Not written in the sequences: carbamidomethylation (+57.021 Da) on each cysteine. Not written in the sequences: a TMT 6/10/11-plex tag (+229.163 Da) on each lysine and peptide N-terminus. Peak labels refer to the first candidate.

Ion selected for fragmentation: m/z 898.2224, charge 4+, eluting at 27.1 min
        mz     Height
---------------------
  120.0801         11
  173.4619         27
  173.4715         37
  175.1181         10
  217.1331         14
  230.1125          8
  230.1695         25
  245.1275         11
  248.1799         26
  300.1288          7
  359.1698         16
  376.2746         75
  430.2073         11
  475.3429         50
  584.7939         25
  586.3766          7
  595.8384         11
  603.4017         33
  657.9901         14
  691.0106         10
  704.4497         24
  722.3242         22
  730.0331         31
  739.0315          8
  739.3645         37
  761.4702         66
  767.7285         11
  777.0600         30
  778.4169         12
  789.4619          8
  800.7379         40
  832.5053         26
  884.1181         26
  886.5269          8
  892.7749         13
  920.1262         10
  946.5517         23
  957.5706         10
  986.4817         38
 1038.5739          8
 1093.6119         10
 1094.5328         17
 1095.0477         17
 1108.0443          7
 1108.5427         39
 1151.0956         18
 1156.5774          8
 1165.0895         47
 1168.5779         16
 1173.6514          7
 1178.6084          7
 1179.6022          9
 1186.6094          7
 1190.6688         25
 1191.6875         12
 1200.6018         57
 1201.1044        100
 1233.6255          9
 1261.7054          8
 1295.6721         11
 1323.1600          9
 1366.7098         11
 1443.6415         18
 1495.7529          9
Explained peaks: y1 (376.2746), y2 (475.3429), y3 (603.4017), y4 (704.4497), y5 (761.4702), y6 (832.5053), y7 (946.5517), y8 (1093.6119), y9 (1190.6688), y9²⁺ (595.8384), y10 (1261.7054), b7 (1168.5779), b7²⁺ (584.7939), b9 (1443.6415), b9²⁺ (722.3242), b12²⁺ (986.4817), b12³⁺ (657.9901), b14²⁺ (1108.5427), b14³⁺ (739.3645), b15²⁺ (1165.0895), b15³⁺ (777.0600), b16²⁺ (1200.6018), b16³⁺ (800.7379), b19³⁺ (920.1262), y9-NH3 (1173.6514), b15-NH3²⁺ (1156.5774), int. PF-CO (217.1331), int. TQ (230.1125), int. PF (245.1275), int. NPF (359.1698), int. APFN (430.2073), imm F (120.0801), intact tag (230.1695), b16²⁺ isotope (1201.1044)
First choice: RVEYEFDCN[Deamidated]GKNPFIAPFNAGTQVK, 98%
Modifications: deamidation on N9
Molecular formula: C154[13C]12H252N37[15N]3O46S
Error: -1.1 ppm
Bonds covered: 14 of 24
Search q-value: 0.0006
Protein's organism: Chaetomium thermophilum
Measured neutral mass: 3588.860 Da

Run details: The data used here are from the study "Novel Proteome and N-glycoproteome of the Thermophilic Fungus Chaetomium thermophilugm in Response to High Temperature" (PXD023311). This one is from Thermochaetoides thermophila. Sample conditions: strain: CGMCC 3.17990; material: mycelium; medium: CCM medium; time: 3 days growth; temperature: 30, 50 and 55 °C mixed in one TMT set; fraction: 10. Enzymatic digestion was performed using trypsin. Tandem mass spectra were obtained on Q Exactive Plus by means of HCD fragmentation.